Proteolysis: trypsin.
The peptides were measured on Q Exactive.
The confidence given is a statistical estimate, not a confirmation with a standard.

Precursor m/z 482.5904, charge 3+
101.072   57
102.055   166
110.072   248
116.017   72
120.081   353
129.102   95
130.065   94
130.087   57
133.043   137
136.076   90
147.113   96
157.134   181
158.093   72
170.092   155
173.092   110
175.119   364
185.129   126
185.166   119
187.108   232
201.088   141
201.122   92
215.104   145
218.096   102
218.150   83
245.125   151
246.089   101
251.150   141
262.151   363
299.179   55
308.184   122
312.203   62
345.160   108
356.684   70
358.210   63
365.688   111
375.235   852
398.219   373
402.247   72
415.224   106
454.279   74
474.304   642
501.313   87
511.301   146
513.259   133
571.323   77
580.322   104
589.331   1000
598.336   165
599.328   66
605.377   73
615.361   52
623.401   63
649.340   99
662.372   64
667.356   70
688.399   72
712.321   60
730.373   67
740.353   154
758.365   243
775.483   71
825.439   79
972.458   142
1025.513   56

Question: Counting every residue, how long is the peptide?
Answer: Length: 12 residues.

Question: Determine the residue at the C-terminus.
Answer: Arginine, written R.

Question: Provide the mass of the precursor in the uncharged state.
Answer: 1444.749 Da, i.e. (m/z − 1.00728) × 3.

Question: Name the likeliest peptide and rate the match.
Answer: {"FLHLSC(+57.02)VDVLSR": 0.99}

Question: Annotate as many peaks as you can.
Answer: y_1 = 175.119; y_2 = 262.151; y_3 = 375.235; y_4 = 474.304; y_5 = 589.331; y_6 = 688.399; b_3 = 398.219; b_4 = 511.301; b_5 = 598.336; b_6 = 758.365; b_8 = 972.458; y_1-NH3 = 158.093; y_2-NH3 = 245.125; y_3-NH3 = 358.210; y_5-H2O = 571.323; b_5-H2O = 580.322; b_6-H2O = 740.353; a_6 = 730.373; internal VD-CO = 187.108; internal LS = 201.122; internal VD = 215.104; internal LH = 251.150; Imm-H = 110.072; Imm-F = 120.081; Imm-C(cam) = 133.043

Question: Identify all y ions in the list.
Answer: y1, y2, y3, y4, y5 and y6.

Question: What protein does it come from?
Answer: NAD-dependent epimerase/dehydratase domain-containing protein (FRAAL6652, Q0RBB1), residues 116 to 127.